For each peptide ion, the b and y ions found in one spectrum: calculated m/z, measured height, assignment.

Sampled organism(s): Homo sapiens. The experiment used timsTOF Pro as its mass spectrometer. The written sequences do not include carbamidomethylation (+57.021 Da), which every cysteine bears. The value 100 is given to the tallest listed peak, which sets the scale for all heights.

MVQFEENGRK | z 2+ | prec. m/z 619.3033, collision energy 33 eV
231.116=52 = b2
303.214=13 = y2
359.175=38 = b3
360.235=51 = y3
474.278=73 = y4
506.243=34 = b4
603.321=38 = y5
732.363=100 = y6
764.328=17 = b6
879.432=93 = y7
1007.490=46 = y8
1091.494=9 = b9
1106.559=40 = y9

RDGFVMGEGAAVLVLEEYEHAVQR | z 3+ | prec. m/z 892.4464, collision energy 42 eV
382.181=36 = b7^2
402.246=50 = y3
446.703=55 = b8^2
451.728=100 = y7^2
473.283=53 = y4
475.213=64 = b9^2
476.225=52 = b4
510.732=99 = b10^2
516.249=34 = y8^2
546.251=97 = b11^2
580.770=51 = y9^2
595.785=78 = b12^2
610.342=98 = y5
637.312=75 = y10^2
652.327=66 = b13^2
686.846=87 = y11^2
701.861=47 = b14^2
706.334=44 = b6
739.385=24 = y6
743.388=10 = y12^2
763.356=39 = b7
822.924=11 = b16^2
887.446=35 = b17^2
892.398=65 = b8
892.471=65 = y16^2
902.448=35 = y7
1020.457=41 = b10
1031.490=22 = y8
1033.499=38 = b19^2
1091.494=13 = b11
1102.028=47 = b20^2
1137.547=30 = b21^2
1160.533=54 = y9
1187.081=42 = b22^2
1190.562=50 = b12
1260.115=55 = y23^2
1273.617=22 = y10
1372.686=43 = y11

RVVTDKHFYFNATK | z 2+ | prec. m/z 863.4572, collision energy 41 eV
248.160=28 = y2
456.293=100 = b4
571.320=32 = b5
983.542=21 = b8
1155.595=11 = y9
1270.621=22 = y10